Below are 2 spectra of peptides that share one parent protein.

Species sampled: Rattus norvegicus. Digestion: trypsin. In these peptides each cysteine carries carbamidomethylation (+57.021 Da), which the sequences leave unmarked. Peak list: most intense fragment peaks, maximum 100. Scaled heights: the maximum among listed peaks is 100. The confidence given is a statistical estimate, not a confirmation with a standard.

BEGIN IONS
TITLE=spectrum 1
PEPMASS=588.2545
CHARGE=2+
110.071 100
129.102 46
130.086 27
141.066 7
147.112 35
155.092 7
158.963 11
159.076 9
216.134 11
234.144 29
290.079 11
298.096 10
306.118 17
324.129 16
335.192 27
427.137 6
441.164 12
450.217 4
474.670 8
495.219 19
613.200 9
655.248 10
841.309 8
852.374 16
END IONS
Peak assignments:
110.071 Imm-H
129.102 y(1)-H2O
130.086 y(1)-NH3
147.112 y(1)
159.076 a(2)
216.134 y(2)-H2O
234.144 y(2)
290.079 internal CE
298.096 b(5)-H2O^2+
306.118 b(3)-H2O
324.129 b(3)
335.192 y(3)
427.137 internal EHC
450.217 y(4)
495.219 y(8)^2+
613.200 b(5)
841.309 b(7)
852.374 y(7)
Proposed peptide: GEHCEIDTSK (99%)

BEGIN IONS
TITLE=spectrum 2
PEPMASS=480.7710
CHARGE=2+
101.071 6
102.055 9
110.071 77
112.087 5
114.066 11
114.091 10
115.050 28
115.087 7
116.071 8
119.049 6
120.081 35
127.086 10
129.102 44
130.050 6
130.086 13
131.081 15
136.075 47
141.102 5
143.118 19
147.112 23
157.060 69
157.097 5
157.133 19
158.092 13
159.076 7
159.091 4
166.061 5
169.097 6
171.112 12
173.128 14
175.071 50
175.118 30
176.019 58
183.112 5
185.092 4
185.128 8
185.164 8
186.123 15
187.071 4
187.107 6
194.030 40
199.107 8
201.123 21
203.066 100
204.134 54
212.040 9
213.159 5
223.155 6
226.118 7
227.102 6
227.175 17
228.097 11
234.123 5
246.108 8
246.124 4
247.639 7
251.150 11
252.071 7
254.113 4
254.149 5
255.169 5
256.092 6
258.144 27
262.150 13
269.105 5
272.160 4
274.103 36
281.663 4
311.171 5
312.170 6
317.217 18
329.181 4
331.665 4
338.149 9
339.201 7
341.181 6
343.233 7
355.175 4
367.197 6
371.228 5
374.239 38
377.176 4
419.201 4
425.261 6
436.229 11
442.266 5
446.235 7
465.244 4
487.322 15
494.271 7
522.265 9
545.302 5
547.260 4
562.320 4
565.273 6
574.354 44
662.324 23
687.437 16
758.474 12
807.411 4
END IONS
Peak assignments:
129.102 y(1)-H2O
130.086 y(1)-NH3
147.112 y(1)
175.071 a(2)
186.123 y(2)-H2O
187.107 y(2)-NH3
203.066 b(2)
204.134 y(2)
246.108 a(3)
254.149 internal ALS-H2O
256.092 b(3)-H2O
258.144 internal SLG
272.160 internal ALS
274.103 b(3)
317.217 y(3)
371.228 y(8)-NH3^2+
374.239 y(4)
487.322 y(5)
574.354 y(6)
687.437 y(7)
758.474 y(8)
Proposed peptide: SDALSLGLGK (99%)

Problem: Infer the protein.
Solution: Urokinase-type plasminogen activator (Plau, P29598).

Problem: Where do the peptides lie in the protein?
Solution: GEHCEIDTSK (59-68), SDALSLGLGK (109-118).

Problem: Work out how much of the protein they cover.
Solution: 20 of 432 amino acid residues (5%).